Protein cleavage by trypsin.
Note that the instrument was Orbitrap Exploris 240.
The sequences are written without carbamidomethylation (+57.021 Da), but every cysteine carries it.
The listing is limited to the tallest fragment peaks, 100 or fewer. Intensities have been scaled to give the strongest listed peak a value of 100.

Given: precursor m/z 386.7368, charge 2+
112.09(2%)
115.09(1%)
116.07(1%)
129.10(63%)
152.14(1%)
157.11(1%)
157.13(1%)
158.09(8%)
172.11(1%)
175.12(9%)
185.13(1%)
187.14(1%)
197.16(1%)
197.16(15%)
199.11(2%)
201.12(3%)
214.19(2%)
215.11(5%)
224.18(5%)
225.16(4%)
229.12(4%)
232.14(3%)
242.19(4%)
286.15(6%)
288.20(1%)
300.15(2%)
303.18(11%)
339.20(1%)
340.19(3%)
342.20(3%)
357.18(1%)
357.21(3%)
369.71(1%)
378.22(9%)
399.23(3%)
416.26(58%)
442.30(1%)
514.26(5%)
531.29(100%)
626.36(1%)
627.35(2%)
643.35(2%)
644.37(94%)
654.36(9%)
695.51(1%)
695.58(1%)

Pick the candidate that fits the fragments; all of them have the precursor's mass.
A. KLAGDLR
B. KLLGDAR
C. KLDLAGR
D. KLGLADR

Answer: C

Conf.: almost certain, 99%
Fragment matches: 112.09 immonium R-NH3, 157.11 y_1-H2O, 157.13 internal-LA-CO, 158.09 y_1-NH3, 175.12 y_1, 185.13 internal-LA, 201.12 internal-LD-CO, 214.19 a_2, 215.11 y_2-NH3, 224.18 b_2-H2O, 225.16 b_2-NH3, 229.12 internal-LD, 232.14 y_2, 242.19 b_2, 286.15 y_3-NH3, 300.15 internal-DLA, 303.18 y_3, 339.20 b_3-H2O, 340.19 b_3-NH3, 342.20 internal-LDL, 357.18 internal-DLAG, 357.21 b_3, 378.22 precursor-NH3(2+), 399.23 y_4-NH3, 416.26 y_4, 514.26 y_5-NH3, 531.29 y_5, 626.36 y_6-H2O, 627.35 y_6-NH3, 644.37 y_6